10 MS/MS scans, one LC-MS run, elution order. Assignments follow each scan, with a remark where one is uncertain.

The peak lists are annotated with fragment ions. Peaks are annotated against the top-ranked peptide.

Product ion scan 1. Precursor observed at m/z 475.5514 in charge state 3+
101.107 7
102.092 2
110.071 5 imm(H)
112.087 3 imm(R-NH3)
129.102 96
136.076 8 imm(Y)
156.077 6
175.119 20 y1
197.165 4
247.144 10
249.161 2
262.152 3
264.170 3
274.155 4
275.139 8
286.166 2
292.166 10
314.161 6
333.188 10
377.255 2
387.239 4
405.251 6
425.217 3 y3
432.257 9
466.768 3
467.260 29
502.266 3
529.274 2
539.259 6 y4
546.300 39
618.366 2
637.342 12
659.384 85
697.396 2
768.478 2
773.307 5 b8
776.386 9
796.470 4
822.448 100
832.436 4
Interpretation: SSGHSTTDINSYR - good
Bonds covered: 4 of 12
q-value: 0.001
Observed mass: 1423.632 Da
Probable second peptide in the scan: KYINVASR (2+), giving y2 262.152, b2 292.166, y3 333.188, b3 405.251, y4 432.257, y5 546.300, y6 659.384, y7 822.448

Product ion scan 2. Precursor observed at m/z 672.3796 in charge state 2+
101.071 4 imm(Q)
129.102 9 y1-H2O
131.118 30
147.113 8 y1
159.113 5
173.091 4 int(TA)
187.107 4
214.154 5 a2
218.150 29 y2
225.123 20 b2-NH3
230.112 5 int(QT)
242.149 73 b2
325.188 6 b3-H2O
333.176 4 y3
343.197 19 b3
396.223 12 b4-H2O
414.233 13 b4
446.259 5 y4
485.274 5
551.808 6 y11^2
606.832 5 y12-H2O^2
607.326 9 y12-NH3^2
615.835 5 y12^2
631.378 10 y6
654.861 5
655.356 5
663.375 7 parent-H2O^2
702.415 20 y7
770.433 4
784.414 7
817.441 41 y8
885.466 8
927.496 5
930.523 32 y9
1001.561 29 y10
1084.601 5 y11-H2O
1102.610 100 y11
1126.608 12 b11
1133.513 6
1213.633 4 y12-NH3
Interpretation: IQTAIDAGKLDAK - firm
Bonds covered: 11 of 12
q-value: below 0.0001
Observed mass: 1342.745 Da

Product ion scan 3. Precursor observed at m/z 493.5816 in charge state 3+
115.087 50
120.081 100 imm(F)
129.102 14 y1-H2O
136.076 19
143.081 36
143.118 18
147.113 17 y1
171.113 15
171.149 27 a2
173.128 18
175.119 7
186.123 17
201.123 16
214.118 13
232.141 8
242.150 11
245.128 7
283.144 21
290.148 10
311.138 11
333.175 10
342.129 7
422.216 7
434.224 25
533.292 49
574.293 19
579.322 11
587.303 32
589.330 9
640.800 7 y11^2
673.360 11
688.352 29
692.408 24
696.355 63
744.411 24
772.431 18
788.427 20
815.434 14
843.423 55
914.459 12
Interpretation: VVGGFTEHQFTEK - tentative
Observed mass: 1477.723 Da
Probable second peptide in the scan: AAFYVTGEK (2+), giving b2 143.081, b3 290.148, y3 333.175, y4 434.224, y5 533.292, y6 696.355, y7 843.423, y8 914.459

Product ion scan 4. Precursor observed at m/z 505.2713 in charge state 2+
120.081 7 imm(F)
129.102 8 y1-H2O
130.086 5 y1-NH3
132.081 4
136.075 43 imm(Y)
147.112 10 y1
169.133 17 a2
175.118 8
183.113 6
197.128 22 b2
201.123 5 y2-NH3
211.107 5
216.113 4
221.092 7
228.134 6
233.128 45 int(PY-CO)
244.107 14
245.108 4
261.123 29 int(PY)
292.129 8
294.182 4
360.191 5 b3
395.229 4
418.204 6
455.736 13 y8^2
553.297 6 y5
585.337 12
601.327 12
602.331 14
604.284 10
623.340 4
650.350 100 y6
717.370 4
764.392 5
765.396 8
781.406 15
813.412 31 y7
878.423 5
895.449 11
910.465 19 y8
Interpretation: VPYPFSTAK - firm
Bonds covered: 5 of 8
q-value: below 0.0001
Observed mass: 1008.528 Da
Probable second peptide in the scan: YGAIWGADR (2+), giving y1 175.118, b2 221.092, b3 292.129, y4 418.204, y5 604.284, y6 717.370

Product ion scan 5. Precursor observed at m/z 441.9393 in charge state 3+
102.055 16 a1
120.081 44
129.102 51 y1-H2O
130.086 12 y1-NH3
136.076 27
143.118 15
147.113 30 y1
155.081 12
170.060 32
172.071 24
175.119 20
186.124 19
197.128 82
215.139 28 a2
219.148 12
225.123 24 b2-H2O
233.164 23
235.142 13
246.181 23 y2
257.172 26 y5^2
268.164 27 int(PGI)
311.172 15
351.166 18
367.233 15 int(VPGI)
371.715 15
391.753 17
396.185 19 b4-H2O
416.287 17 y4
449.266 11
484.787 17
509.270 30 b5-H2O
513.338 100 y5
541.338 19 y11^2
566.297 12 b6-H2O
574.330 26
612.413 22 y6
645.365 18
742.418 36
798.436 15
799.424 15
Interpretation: ELGNLGKVPGIVK - firm
Bonds covered: 6 of 12
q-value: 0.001
Observed mass: 1322.796 Da

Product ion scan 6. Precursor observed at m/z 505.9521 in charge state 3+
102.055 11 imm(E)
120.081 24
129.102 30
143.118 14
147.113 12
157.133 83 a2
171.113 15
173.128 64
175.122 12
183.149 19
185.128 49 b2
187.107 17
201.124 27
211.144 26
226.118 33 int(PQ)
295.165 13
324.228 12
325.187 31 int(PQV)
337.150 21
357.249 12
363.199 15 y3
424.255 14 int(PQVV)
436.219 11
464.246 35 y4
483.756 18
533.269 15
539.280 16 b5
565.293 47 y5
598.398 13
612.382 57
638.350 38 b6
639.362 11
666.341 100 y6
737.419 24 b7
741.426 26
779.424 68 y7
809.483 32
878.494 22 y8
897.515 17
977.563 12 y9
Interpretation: AIEPQVVITTTTSR - firm
Bonds covered: 8 of 13
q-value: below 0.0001
Observed mass: 1514.834 Da

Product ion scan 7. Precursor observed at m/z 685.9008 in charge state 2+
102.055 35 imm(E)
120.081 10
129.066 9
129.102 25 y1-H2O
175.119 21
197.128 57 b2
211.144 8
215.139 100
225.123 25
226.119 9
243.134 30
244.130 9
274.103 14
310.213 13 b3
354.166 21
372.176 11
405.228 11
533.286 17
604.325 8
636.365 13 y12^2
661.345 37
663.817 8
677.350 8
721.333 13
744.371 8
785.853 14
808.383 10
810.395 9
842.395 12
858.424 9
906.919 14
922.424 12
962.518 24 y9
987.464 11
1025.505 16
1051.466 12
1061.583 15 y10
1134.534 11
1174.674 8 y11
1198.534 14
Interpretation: VPLVGEVTLTSQK - good
Bonds covered: 4 of 12
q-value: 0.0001
Taxon: Rhizobium johnstonii
Observed mass: 1369.787 Da
Probable second peptide in the scan: EIELEDKFENM[Oxidation]GAQMVR (3+), giving y1 175.119, b2 243.134, b3 372.176, y3 405.228, y4 533.286, y5 604.325, y6 661.345, y7 808.383, y8 922.424, y9 1051.466, y10 1198.534

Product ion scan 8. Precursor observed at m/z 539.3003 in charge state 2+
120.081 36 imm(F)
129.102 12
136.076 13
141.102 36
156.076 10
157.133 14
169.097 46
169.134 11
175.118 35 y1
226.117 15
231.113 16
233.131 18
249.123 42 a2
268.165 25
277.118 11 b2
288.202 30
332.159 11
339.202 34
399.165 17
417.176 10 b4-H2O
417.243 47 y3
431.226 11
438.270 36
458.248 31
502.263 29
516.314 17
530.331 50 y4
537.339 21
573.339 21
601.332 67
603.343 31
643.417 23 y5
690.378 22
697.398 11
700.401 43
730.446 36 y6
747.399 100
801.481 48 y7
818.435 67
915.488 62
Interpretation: EFASLIIER - firm
Bonds covered: 6 of 8
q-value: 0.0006
Observed mass: 1076.586 Da
Probable second peptide in the scan: YPAVAVVPAGSSVEIR (3+), giving y2 288.202, b3 332.159, b4 431.226, b5 502.263, y4 516.314, b6 601.332, y5 603.343, y6 690.378, b7 700.401, y7 747.399, y8 818.435, y9 915.488

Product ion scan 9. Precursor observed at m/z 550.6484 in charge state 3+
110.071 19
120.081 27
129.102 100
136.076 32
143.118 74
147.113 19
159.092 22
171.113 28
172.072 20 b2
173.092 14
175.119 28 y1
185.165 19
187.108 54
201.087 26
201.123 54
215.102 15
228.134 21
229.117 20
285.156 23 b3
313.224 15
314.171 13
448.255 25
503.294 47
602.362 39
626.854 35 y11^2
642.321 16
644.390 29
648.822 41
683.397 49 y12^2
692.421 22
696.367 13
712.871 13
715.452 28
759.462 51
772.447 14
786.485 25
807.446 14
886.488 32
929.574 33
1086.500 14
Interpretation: NGLLSVDLIRPEPAR - good
Bonds covered: 4 of 14
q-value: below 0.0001
Observed mass: 1648.923 Da

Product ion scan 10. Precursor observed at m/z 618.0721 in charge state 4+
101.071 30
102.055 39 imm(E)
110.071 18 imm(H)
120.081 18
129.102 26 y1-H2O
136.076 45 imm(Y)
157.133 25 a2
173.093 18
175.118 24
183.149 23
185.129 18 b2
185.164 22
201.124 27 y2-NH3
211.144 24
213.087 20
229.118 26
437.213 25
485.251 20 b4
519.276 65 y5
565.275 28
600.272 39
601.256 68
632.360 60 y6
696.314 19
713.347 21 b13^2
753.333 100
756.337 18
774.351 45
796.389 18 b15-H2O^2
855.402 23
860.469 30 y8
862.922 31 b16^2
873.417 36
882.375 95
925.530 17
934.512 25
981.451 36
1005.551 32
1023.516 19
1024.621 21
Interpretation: ALYHPADMTKPAEIADLIETAAK - tentative or AIYHPADMTKPAEIADLIETAAK - speculative
I/L variants: identical fragment masses.
Observed mass: 2468.259 Da
Probable second peptide in the scan: TAETELEVVEGMQFDR (3+), giving b2 173.093, y1 175.118, y3 437.213, y4 565.275, y5 696.314, y6 753.333, b7 774.351, b8 873.417, y7 882.375, y8 981.451

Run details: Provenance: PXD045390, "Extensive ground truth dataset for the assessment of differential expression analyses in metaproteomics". The protease here was trypsin. Spectra were acquired by HCD fragmentation; the instrument was Orbitrap Exploris 480.